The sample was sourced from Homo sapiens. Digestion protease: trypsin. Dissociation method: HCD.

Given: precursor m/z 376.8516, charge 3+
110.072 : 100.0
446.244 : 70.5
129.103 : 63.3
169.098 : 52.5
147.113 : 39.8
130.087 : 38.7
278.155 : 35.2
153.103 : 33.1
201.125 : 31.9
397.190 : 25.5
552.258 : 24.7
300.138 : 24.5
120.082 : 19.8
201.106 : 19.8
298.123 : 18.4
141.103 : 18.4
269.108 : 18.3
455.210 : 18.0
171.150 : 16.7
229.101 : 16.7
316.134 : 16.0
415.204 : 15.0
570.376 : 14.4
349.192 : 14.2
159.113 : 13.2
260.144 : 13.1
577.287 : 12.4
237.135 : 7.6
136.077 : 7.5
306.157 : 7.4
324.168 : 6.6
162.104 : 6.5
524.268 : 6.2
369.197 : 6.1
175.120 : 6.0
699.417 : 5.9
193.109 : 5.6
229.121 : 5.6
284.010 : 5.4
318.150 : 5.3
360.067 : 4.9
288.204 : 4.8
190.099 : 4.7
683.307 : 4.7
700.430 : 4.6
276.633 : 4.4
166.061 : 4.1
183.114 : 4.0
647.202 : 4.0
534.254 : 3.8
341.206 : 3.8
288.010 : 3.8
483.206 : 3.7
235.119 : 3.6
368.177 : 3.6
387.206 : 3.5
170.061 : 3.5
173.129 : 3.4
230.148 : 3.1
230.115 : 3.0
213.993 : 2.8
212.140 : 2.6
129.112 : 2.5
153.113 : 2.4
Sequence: PMSVHMPAMK (confidence 0.99)
Modified residues: none; Chemical formula: C48H81N13O12S3; Calculated monoisotopic mass: 1127.5290 Da; Precursor error: +3.5 ppm; Measured neutral mass: 1127.533 Da; Stretches of unproven order: P1-M2
Peak labels: imm. H at 110.072, y1-H2O at 129.103, y1-NH3 at 130.087, internal PA-CO at 141.103, y1 at 147.113, internal PA at 169.098, a2 at 201.106, b2 at 229.101, internal VH at 237.135, y2-H2O at 260.144, internal HM at 269.108, b5^2 at 276.633, y2 at 278.155, b3-H2O at 298.123, internal MPA at 300.138, internal SVH-H2O at 306.157, b3 at 316.134, internal MSV at 318.150, internal SVH at 324.168, y3 at 349.192, internal VHM at 368.177, a4 at 387.206, b4-H2O at 397.190, b4 at 415.204, y4 at 446.244, internal MSVH at 455.210, a5 at 524.268, b5-H2O at 534.254, b5 at 552.258, y5 at 577.287, b6 at 683.307